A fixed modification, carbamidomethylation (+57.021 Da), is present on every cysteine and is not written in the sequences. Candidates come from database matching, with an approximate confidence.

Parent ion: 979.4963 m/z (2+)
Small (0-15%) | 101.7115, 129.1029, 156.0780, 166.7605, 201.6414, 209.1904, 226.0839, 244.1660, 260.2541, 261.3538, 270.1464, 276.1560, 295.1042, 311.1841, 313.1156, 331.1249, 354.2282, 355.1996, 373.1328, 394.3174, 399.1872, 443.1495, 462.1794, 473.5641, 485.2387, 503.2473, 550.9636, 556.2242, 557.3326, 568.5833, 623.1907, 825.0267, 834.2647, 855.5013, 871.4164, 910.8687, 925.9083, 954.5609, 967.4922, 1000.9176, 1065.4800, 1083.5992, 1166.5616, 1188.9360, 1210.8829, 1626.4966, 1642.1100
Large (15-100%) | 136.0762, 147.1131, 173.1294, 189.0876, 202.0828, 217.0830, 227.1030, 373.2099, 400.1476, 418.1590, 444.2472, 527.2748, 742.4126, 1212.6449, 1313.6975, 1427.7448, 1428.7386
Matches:
  SENSINTEEVINAIAPEK - 99%
Elemental formula: C82H136N22O33
Calculated mass: 1956.9640 Da
Cleavages seen: 15 of 17
From protein: C-1-tetrahydrofolate synthase, cytoplasmic (MTHFD1, P11586)
Protein's organism: Homo sapiens
Residues whose order the peaks leave open: S1-E2, N12-A13
Ion assignments:
- y1 +K, 147.1131
- y2 +E, 276.1560
- y3 +P, 373.2099
- y4 +A, 444.2472
- y5 +I, 557.3326
- y7 +NA, 742.4126
- y8 +I, 855.5013
- y9 +V, 954.5609
- y10 +E, 1083.5992
- y11 +E, 1212.6449
- y12 +T, 1313.6975
- y13 +N, 1427.7448
- b2 +SE, 217.0830
- b3 +N, 331.1249
- b4 +S, 418.1590
- y1-H2O, 129.1029
- y3-H2O, 355.1996
- b3-H2O, 313.1156
- b4-H2O, 400.1476
- a2, 189.0876
- internal NS, 202.0828
- internal PE, 227.1030
- y13+i, 1428.7386

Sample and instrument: Source species: Homo sapiens. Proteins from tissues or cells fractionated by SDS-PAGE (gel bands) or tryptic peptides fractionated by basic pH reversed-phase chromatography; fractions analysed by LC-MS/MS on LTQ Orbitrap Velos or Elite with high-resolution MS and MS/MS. The sample: clinical group: histologically normal; time: adult; material: liver; extract: basic reversed-phase peptide fractionation; method: basic reversed-phase fractionation, LTQ Orbitrap Velos; fraction: 01. Fragmentation by HCD.